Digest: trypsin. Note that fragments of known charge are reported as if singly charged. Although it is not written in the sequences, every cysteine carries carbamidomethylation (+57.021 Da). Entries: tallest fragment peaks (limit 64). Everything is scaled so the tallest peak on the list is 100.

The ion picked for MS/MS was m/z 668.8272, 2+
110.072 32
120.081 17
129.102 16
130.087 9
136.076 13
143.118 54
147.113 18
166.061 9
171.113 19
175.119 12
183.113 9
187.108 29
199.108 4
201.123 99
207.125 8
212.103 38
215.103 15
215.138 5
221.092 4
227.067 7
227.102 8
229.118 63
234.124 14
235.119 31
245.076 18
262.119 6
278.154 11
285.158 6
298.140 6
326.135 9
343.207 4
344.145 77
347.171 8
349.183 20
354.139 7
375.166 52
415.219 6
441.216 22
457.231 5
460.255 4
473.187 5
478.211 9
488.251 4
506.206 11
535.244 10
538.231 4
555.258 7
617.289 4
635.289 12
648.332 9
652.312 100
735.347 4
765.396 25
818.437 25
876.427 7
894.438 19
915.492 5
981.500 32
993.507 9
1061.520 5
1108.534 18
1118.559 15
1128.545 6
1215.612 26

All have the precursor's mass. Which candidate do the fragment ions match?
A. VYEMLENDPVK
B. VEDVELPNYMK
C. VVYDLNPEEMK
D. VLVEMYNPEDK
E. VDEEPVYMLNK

Choice B, VEDVELPNYMK.

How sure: 0.99
Annotation:
y_5: 652.312
a_2: 201.123
b_3: 344.145
b_2: 229.118
int(PNY): 375.166
int(PN): 212.103
int(DV-CO): 187.108
y_6: 765.396
y_3: 441.216
y_7: 894.438
int(ED): 245.076
y_9: 1108.534
y_1: 147.113
y_1-H2O: 129.102
int(DV): 215.103
Y immonium: 136.076
y_5-NH3: 635.289
int(PNYM): 506.206
y_2: 278.154
y_1-NH3: 130.087
b_3-H2O: 326.135
y_8: 993.507
y_4: 555.258
y_7-H2O: 876.427
int(ED-H2O): 227.067
int(DVEL): 457.231
int(EDVE): 473.187
y_4-NH3: 538.231
y_8-H2O++: 488.251